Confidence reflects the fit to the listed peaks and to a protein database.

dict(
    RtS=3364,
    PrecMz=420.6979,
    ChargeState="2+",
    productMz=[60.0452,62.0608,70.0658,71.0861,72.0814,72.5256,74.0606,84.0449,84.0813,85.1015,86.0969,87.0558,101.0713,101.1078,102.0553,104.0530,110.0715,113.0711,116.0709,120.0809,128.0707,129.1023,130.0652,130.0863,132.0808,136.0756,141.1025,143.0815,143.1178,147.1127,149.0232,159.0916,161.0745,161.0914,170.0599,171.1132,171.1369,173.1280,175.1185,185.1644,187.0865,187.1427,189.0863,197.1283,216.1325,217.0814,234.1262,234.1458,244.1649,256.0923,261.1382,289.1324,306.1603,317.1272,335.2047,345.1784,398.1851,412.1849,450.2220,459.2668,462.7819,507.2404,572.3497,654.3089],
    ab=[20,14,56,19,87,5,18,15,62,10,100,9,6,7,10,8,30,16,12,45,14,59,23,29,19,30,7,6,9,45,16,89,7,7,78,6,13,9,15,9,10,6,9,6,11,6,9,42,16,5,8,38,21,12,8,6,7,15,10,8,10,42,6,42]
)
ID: WFGSESK
Est. probability: 99%
Also possible: none close
Modified residues: none; Theoretical neutral mass: 839.3814 Da; Mass error: -0.1 ppm; Intensity explained: 41%; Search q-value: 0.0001
Annotation: Imm-W 159.0916 | Imm-K-NH3 84.0813 | y1-H2O 129.1023 | Imm-F 120.0809 | y1 147.1127 | y5 507.2404 | y2 234.1458 | y6 654.3089 | y1-NH3 130.0863 | a2 306.1603 | Imm-S 60.0452 | Imm-E-H2O 84.0449 | parent-NH3^2+ 412.1849 | y2-H2O 216.1325 | Imm-E 102.0553 | y4 450.2220 | Imm-K 101.1078 | y3-H2O 345.1784

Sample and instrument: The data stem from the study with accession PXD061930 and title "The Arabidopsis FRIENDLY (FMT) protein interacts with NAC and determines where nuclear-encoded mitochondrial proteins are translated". Sample organism: Arabidopsis thaliana. Sample details: material: seedlings; time: 8 days growth, 6 h biotin labelling; medium: liquid medium; extract: streptavidin-purified biotinylated proteins, on-bead trypsin digest. The protease used was trypsin. Acquisition instrument: Q Exactive Plus.